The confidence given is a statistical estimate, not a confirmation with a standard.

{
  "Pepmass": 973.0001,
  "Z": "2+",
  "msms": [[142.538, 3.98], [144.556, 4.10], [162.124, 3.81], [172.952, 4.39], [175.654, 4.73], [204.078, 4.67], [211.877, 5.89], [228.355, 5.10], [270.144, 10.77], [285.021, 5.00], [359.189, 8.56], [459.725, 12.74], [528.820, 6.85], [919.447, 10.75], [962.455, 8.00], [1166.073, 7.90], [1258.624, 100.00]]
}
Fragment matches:
* 1258.624 = y11
* 270.144 = b3-H2O
* 919.447 = y8
* 359.189 = y3
Sequence: LSSIASQPELPSTFQPDK [weak]
Observed mass: 1943.986 Da

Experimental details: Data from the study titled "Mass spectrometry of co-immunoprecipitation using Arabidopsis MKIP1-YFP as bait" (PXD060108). The sample under study is from Arabidopsis thaliana. Co-immunoprecipitation with anti-YFP beads coupled to shotgun proteomics was used to identify proteins bound to the plastid protein MKIP1 in Arabidopsis lines expressing MKIP1-YFP, with untransformed wild-type (Col-0) plants as controls. Three independent experiments with multiple replicate plants were analysed separately. The protease used was trypsin. MS instrument: Q Exactive. Note that fragments of known charge are reported as if singly charged.